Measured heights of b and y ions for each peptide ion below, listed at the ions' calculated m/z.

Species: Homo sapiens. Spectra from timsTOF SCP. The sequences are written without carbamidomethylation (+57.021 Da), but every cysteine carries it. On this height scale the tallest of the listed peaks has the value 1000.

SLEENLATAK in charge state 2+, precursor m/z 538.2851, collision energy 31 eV
319.198 , 574 [y3]
330.166 , 414 [b3]
390.235 , 692 [y4]
459.209 , 295 [b4]
503.319 , 688 [y5]
573.251 , 271 [b5]
617.362 , 1000 [y6]
686.336 , 201 [b6]
746.404 , 664 [y7]
757.373 , 209 [b7]
858.420 , 316 [b8]
875.447 , 865 [y8]
988.531 , 307 [y9]

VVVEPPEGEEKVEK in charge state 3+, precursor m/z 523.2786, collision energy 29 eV
276.155 , 346 [y2]
298.213 , 350 [b3]
375.224 , 406 [y3]
427.255 , 205 [b4]
474.238 , 442 [y8(2+)]
503.319 , 318 [y4]
522.764 , 385 [y9(2+)]
571.290 , 1000 [y10(2+)]
685.346 , 233 [y12(2+)]
818.425 , 247 [y7]
947.468 , 417 [y8]
1044.521 , 208 [y9]
1141.573 , 159 [y10]

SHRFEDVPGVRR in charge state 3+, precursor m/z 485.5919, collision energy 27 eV
292.685 , 975 [y5(2+)]
331.220 , 544 [y2]
342.219 , 937 [y6(2+)]
386.672 , 532 [b6(2+)]
436.206 , 956 [b7(2+)]
487.310 , 411 [y4]
528.268 , 57 [b4]
584.363 , 532 [y5]
684.368 , 272 [y11(2+)]
772.337 , 1000 [b6]

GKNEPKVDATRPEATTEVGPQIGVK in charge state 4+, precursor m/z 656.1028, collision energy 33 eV
349.713 , 868 [y7(2+)]
429.209 , 1000 [b4]
544.345 , 830 [y5]
698.420 , 783 [y7]
912.958 , 538 [b17(2+)]
962.492 , 868 [b18(2+)]

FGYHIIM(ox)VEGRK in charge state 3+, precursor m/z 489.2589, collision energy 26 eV
303.214 , 886 [y2]
360.235 , 665 [y3]
366.197 , 1000 [b6(2+)]
368.195 , 436 [y6(2+)]
439.715 , 731 [b7(2+)]
489.249 , 919 [b8(2+)]
489.278 , 403 [y4]
505.219 , 973 [b4]
549.808 , 812 [y9(2+)]
588.346 , 873 [y5]
618.303 , 517 [b5]
659.850 , 591 [y11(2+)]
731.388 , 530 [b6]
735.382 , 315 [y6]
848.466 , 523 [y7]
878.423 , 523 [b7]
961.550 , 335 [y8]

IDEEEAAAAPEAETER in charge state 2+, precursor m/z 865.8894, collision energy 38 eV
358.161 , 1000 [b3]
534.252 , 582 [y4]
605.289 , 428 [y5]
831.384 , 673 [y7]
900.395 , 735 [b9]
902.421 , 653 [y8]
997.447 , 684 [b10]
1373.618 , 92 [y13]

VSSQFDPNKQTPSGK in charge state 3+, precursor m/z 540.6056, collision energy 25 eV
388.219 , 368 [y4]
478.762 , 209 [y9(2+)]
489.267 , 472 [y5]
549.267 , 511 [b5]
609.809 , 489 [y11(2+)]
617.325 , 313 [y6]
664.294 , 242 [b6]
665.325 , 824 [b12(2+)]
673.839 , 539 [y12(2+)]
708.841 , 769 [b13(2+)]
717.355 , 604 [y13(2+)]
745.420 , 110 [y7]
760.871 , 1000 [y14(2+)]
761.346 , 599 [b7]
875.389 , 357 [b8]
956.516 , 428 [y9]
1003.484 , 231 [b9]
1071.543 , 269 [y10]
1218.611 , 187 [y11]

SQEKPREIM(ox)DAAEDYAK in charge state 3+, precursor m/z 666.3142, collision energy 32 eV
345.140 , 547 [b3]
473.235 , 635 [b4]
558.279 , 1000 [b9(2+)]
762.854 , 547 [y13(2+)]
767.357 , 583 [y7]
808.865 , 724 [b14(2+)]
826.901 , 518 [y14(2+)]
855.432 , 229 [b7]
890.396 , 659 [b15(2+)]
1029.419 , 329 [y9]

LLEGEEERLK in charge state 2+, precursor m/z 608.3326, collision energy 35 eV
227.175 , 303 [b2]
260.197 , 401 [y2]
356.218 , 228 [b3]
413.239 , 274 [b4]
416.298 , 264 [y3]
545.341 , 368 [y4]
674.383 , 498 [y5]
803.426 , 427 [y6]
860.447 , 609 [y7]
989.490 , 1000 [y8]
1102.574 , 140 [y9]

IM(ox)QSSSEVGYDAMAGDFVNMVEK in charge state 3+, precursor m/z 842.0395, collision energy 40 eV
261.127 , 289 [b2]
276.155 , 458 [y2]
375.224 , 322 [y3]
389.185 , 406 [b3]
476.217 , 192 [b4]
506.264 , 266 [y4]
555.268 , 435 [y10(2+)]
563.249 , 451 [b5]
620.307 , 487 [y5]
620.789 , 75 [y11(2+)]
650.281 , 257 [b6]
719.376 , 205 [y6]
779.324 , 610 [b7]
866.444 , 325 [y7]
873.397 , 305 [y16(2+)]
878.392 , 1000 [b8]
935.414 , 195 [b9]
981.435 , 282 [y18(2+)]
981.471 , 211 [y8]
1038.492 , 529 [y9]
1098.477 , 182 [b10]
1109.530 , 744 [y10]
1213.504 , 182 [b11]
1240.570 , 841 [y11]
1284.541 , 130 [b12]
1311.607 , 140 [y12]
1426.634 , 172 [y13]
1589.697 , 88 [y14]

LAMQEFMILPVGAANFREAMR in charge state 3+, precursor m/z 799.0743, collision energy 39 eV
316.169 , 408 [b3]
377.197 , 529 [y3]
444.228 , 553 [b4]
506.239 , 202 [y4]
561.777 , 43 [y10(2+)]
573.270 , 389 [b5]
659.838 , 335 [y12(2+)]
662.340 , 237 [y5]
716.380 , 836 [y13(2+)]
720.339 , 307 [b6]
772.922 , 1000 [y14(2+)]
838.442 , 650 [y15(2+)]
851.379 , 218 [b7]
911.976 , 300 [y16(2+)]
964.463 , 191 [b8]
976.498 , 420 [y17(2+)]
1040.527 , 319 [y18(2+)]
1106.047 , 343 [y19(2+)]
1141.566 , 626 [y20(2+)]
1318.668 , 140 [y12]

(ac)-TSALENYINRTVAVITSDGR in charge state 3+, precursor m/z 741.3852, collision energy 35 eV
232.140 , 530 [y2]
302.135 , 621 [b3]
415.219 , 566 [b4]
434.199 , 410 [y4]
535.247 , 392 [y5]
544.261 , 482 [b5]
587.831 , 349 [y11(2+)]
644.852 , 747 [y12(2+)]
648.331 , 952 [y6]
653.325 , 650 [b11(2+)]
658.304 , 699 [b6]
701.394 , 608 [y13(2+)]
747.400 , 458 [y7]
818.437 , 428 [y8]
821.368 , 325 [b7]
839.947 , 1000 [y15(2+)]
904.469 , 621 [y16(2+)]
934.452 , 157 [b8]
961.010 , 711 [y17(2+)]
996.529 , 361 [y18(2+)]
1018.553 , 120 [y10]
1040.045 , 108 [y19(2+)]

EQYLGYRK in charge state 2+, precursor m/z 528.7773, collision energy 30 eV
258.108 , 1000 [b2]
421.172 , 266 [b3]
466.277 , 626 [y3]
523.299 , 705 [y4]
636.383 , 698 [y5]
799.446 , 698 [y6]
910.442 , 518 [b7]
927.505 , 252 [y7]